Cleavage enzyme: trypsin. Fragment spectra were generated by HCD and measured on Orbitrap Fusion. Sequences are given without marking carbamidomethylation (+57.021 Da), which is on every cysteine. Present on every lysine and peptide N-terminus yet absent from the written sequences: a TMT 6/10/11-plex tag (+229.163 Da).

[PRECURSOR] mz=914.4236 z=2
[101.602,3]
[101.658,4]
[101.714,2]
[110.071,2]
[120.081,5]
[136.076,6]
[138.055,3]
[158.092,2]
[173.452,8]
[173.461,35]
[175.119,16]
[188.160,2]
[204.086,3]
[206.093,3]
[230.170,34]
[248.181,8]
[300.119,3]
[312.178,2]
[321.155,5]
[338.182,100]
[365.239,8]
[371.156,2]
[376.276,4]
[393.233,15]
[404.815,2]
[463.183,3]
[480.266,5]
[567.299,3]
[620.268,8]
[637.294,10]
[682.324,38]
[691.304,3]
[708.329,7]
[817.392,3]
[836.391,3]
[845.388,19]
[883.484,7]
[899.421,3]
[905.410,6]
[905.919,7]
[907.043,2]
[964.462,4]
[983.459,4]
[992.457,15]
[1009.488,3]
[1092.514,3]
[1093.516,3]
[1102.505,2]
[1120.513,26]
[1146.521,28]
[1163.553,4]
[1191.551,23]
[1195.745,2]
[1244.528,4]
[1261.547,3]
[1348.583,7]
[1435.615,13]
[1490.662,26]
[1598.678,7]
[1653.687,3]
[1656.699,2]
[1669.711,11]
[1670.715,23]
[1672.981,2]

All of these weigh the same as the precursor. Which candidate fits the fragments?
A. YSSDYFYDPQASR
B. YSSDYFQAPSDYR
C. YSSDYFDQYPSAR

Option B: YSSDYFQAPSDYR. How many b and y ions does each candidate match? 13 for A, 19 for B and 13 for C.

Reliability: near certain, 99%
Interpreted peaks:
m/z 120.081: immonium F
m/z 136.076: immonium Y
m/z 158.092: y1-NH3
m/z 175.119: y1
m/z 230.170: cleaved tag
m/z 300.119: int PSD
m/z 321.155: y2-NH3
m/z 338.182: y2
m/z 365.239: a1
m/z 371.156: int APSD
m/z 393.233: b1
m/z 463.183: int PSDY
m/z 480.266: b2
m/z 567.299: b3
m/z 620.268: y5-NH3
m/z 637.294: y5
m/z 682.324: b4
m/z 691.304: y6-NH3
m/z 708.329: y6
m/z 817.392: a5
m/z 836.391: y7
m/z 845.388: b5
m/z 905.410: parent-H2O^2
m/z 905.919: parent-H2O^2 M+1
m/z 964.462: a6
m/z 983.459: y8
m/z 992.457: b6
m/z 1092.514: a7
m/z 1093.516: a7 M+1
m/z 1102.505: b7-H2O
m/z 1120.513: b7
m/z 1146.521: y9
m/z 1163.553: a8
m/z 1191.551: b8
m/z 1244.528: y10-NH3
m/z 1261.547: y10
m/z 1348.583: y11
m/z 1435.615: y12
m/z 1490.662: b11